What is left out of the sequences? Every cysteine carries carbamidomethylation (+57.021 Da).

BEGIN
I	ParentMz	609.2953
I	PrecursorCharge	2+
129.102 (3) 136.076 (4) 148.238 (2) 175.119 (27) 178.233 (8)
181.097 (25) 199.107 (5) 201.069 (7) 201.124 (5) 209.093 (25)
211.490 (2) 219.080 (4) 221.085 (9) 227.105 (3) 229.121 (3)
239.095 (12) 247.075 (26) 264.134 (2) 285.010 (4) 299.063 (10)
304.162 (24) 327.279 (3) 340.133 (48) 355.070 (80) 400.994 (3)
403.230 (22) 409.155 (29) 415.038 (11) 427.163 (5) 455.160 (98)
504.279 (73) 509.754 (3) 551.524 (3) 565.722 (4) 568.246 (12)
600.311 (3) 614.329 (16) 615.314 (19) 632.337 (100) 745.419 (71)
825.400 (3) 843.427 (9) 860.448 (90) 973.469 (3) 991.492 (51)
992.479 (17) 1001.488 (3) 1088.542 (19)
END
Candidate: EPMDLQTVER
Posterior probability: 0.99
Modified residues: none | Molecular formula: C50H84N14O19S | Theoretical neutral mass: 1216.5758 Da | Precursor mass error: +0.2 ppm | Intensity explained: 74% | Backbone bonds with an ion: 9 of 9 | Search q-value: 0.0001
Annotated peaks: {"175.119": "y1", "304.162": "y2", "403.230": "y3", "504.279": "y4", "632.337": "y5", "745.419": "y6", "860.448": "y7", "991.492": "y8", "1088.542": "y9", "227.105": "b2", "614.329": "y5-H2O", "615.314": "y5-NH3", "843.427": "y7-NH3", "209.093": "b2-H2O", "340.133": "b3-H2O", "455.160": "b4-H2O", "568.246": "b5-H2O", "199.107": "a2", "201.124": "TV internal", "219.080": "MD-CO internal", "229.121": "DL internal", "247.075": "MD internal"}

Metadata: Organisms in this study: Spodoptera frugiperda and Trichoplusia ni. Sample conditions: strain: High Five; material: cells; extract: tryptic peptides, high pH reversed-phase prefractionated; method: MaxQuant Andromeda peak list, HCD FTMS. Digestion: trypsin. Note that fragments of known charge are reported as if singly charged.